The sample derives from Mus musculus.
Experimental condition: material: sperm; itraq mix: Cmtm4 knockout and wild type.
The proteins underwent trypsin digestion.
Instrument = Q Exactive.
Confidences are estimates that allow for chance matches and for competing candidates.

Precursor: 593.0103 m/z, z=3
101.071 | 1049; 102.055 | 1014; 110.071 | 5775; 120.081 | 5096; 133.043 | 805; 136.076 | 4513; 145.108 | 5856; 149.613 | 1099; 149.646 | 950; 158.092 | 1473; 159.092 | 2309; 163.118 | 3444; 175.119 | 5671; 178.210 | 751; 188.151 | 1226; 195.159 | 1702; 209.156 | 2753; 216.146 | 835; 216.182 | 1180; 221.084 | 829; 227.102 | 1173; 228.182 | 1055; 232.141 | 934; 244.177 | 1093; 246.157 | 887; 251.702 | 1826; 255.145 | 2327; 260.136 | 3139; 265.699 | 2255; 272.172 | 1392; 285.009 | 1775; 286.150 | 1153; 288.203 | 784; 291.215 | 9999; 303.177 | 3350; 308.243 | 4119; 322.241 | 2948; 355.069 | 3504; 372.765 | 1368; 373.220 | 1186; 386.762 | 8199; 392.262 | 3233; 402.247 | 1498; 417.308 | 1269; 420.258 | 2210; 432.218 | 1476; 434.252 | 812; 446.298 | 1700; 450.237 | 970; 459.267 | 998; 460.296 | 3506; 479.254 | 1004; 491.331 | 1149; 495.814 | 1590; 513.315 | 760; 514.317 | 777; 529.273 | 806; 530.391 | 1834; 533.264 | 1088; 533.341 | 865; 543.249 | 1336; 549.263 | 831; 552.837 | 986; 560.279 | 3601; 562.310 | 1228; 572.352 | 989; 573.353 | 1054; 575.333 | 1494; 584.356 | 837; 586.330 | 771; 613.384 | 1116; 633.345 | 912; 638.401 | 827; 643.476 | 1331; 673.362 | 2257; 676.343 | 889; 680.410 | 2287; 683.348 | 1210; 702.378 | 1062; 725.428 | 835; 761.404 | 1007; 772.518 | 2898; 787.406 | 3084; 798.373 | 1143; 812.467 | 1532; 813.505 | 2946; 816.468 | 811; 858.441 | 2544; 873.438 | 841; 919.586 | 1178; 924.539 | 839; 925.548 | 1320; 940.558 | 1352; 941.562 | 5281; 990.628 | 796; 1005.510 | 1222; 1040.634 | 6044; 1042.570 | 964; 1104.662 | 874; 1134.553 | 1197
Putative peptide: (itraq4)-K(itraq4)IIEFANIQEQR
Confidence: 99%
Modifications: an iTRAQ 4-plex tag on the N-terminus and an iTRAQ 4-plex tag on K1 | Monoisotopic mass: 1776.0138 Da | Precursor mass error: -2.6 ppm | Explained intensity: 38% | Bonds covered: 11 of 11 | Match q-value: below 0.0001 | Observed mass: 1776.009 Da
Identified fragments:
b4²⁺ 386.762
tag ion 145.108
y1 175.119
immonium F 120.081
y4 560.279
b5²⁺ 460.296
y2 303.177
y6 787.406
b3²⁺ 322.241
b4 772.518
b1²⁺ 209.156
y7 858.441
y5 673.362
b2²⁺ 265.699
b2 530.391
b6²⁺ 495.814
y3 432.218
y1-NH3 158.092
y4-NH3 543.249
b3 643.476
b1 417.308
y8 1005.510
y9 1134.553
b5 919.586
y2-NH3 286.150
immonium Q 101.071
immonium E 102.055
b7²⁺ 552.837
b7 1104.662
b6 990.628